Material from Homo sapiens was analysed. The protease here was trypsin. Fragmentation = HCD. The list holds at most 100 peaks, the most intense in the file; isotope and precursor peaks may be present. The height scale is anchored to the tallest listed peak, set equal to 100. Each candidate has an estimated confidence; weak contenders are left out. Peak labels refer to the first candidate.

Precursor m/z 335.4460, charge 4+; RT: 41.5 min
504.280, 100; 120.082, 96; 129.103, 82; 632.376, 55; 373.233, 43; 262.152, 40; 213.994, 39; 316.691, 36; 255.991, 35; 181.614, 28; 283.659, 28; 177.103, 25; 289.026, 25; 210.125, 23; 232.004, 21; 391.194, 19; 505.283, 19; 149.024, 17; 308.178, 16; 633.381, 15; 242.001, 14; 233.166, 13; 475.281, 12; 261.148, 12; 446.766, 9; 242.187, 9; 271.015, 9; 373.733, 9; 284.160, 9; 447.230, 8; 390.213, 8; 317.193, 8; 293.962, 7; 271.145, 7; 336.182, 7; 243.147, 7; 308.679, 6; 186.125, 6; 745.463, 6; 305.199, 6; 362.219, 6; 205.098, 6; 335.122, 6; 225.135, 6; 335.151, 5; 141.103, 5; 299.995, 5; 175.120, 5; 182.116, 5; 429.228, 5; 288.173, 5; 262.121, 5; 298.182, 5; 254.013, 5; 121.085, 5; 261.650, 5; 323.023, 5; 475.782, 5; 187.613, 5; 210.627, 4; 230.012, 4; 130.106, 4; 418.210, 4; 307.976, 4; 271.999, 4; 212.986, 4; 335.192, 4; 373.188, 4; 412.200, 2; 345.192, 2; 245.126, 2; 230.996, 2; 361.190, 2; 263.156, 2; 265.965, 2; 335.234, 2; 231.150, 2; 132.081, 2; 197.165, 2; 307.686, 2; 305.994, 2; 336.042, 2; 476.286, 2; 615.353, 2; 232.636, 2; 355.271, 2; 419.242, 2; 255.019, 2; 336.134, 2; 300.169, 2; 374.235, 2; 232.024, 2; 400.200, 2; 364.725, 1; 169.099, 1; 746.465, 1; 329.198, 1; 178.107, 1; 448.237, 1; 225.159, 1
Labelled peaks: 175.120 = y1 +R; 262.152 = y2 +S; 391.194 = y3 +E; 504.280 = y4 +L; 632.376 = y5 +K; 316.691 = y5++; 745.463 = y6 +I; 373.233 = y6++; 446.766 = y7++ +F; 298.182 = y7+++; 475.281 = y8++ +G; 186.125 = b2 +GK; 243.147 = b3 +G; 390.213 = b4 +F; 447.230 = b5 +G; 245.126 = y2-NH3; 615.353 = y5-NH3; 307.686 = y5-H2O++; 308.178 = y5-NH3++; 364.725 = y6-NH3++; 169.099 = b2-NH3; 225.135 = b3-H2O; 373.188 = b4-NH3; 429.228 = b5-H2O; 345.192 = b7-H2O++; 362.219 = a4; 419.242 = a5; 177.103 = internal-GF-CO; 205.098 = internal-GF; 242.187 = internal-IK; 262.121 = internal-GFG; 355.271 = internal-IKL; 120.082 = imm(F); 121.085 = imm(F) isotope; 178.107 = internal-GF-CO isotope; 263.156 = y2 isotope; 308.679 = y5-NH3++ isotope; 317.193 = y5++ isotope; 373.733 = y6++ isotope; 374.235 = y6++ 2nd isotope; 448.237 = b5 isotope; 475.782 = y8++ isotope; 476.286 = y8++ 2nd isotope; 505.283 = y4 isotope; 633.381 = y5 isotope; 746.465 = y6 isotope
Ranked matches:
#1 GKGFGFIKLESR 99%
Formula: C62H99N17O16; Calculated monoisotopic mass: 1337.7456 Da; Share of listed intensity explained: 56%; Backbone bonds with an ion: 10 of 11; Precursor neutral mass: 1337.755 Da; Order not shown by the fragments: G1-K2